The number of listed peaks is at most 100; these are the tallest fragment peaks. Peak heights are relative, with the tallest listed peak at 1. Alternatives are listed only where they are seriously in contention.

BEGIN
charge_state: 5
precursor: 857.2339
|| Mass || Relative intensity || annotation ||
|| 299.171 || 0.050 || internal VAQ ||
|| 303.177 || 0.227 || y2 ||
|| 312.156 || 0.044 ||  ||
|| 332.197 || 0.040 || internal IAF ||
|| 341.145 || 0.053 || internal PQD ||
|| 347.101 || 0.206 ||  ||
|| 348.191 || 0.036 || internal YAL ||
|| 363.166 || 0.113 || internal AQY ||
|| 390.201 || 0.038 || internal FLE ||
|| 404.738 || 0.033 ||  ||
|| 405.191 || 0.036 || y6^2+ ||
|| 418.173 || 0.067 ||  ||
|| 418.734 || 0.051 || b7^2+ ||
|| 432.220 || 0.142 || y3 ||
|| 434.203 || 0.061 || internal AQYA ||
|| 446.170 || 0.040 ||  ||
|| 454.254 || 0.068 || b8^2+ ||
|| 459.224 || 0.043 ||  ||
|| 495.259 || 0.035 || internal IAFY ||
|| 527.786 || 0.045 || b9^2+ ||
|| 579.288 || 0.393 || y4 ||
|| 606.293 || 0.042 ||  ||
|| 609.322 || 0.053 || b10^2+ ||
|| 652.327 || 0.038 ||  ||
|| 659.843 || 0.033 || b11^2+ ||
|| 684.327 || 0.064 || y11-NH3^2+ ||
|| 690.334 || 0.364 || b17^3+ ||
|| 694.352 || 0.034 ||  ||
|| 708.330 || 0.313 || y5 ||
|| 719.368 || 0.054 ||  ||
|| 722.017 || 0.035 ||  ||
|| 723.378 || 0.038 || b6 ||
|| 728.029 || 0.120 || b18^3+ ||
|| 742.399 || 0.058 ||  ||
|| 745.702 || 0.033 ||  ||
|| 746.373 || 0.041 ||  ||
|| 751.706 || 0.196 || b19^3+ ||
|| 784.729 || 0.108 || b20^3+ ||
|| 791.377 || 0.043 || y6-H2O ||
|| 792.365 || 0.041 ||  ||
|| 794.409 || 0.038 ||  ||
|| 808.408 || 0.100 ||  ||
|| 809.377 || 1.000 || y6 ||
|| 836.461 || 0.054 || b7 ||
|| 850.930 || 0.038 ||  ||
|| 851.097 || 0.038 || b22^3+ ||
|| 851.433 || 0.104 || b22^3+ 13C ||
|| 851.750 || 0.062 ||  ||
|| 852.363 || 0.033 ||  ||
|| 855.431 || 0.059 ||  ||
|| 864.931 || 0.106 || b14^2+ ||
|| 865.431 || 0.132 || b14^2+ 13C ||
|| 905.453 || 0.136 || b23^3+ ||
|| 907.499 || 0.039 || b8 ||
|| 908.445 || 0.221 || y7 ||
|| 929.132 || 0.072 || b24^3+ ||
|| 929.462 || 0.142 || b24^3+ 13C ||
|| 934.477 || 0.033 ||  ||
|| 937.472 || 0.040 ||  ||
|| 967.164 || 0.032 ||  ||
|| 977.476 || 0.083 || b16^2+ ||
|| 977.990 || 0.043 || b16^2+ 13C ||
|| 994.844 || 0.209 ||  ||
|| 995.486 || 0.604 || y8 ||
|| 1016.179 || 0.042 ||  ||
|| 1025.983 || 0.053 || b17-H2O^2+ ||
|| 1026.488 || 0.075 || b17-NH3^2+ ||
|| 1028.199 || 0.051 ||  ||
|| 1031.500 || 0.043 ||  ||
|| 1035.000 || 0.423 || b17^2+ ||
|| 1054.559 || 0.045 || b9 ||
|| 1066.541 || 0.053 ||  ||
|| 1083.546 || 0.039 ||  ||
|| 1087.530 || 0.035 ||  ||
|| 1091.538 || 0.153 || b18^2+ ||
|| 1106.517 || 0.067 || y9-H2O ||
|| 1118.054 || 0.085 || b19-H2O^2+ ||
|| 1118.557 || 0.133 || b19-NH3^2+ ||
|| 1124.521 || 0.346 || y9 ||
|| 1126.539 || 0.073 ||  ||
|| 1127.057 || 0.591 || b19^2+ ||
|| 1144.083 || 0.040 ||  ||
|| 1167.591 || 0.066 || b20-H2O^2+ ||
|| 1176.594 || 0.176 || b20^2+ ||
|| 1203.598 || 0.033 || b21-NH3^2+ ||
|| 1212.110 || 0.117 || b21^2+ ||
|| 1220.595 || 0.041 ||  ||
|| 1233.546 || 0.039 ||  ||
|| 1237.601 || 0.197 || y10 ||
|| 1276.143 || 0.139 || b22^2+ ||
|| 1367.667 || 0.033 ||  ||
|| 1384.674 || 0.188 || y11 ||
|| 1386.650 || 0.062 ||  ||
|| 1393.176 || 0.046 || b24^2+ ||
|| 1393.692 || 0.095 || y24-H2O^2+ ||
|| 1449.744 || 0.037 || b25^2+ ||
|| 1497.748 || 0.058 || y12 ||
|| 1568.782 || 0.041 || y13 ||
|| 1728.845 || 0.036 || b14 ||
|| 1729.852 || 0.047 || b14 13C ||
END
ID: EKHTNLIAFYTC[+57.0215]HLPQDLAVAQYALFLESVTEFEQR [very high, 99%]
Chemical formula: C195H293N49O58S
Theoretical neutral mass: 4281.1205 Da
Precursor error: +2.9 ppm
Protein: Nuclear pore complex protein Nup107 (NUP107, P57740)

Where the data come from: This sample is of Homo sapiens origin. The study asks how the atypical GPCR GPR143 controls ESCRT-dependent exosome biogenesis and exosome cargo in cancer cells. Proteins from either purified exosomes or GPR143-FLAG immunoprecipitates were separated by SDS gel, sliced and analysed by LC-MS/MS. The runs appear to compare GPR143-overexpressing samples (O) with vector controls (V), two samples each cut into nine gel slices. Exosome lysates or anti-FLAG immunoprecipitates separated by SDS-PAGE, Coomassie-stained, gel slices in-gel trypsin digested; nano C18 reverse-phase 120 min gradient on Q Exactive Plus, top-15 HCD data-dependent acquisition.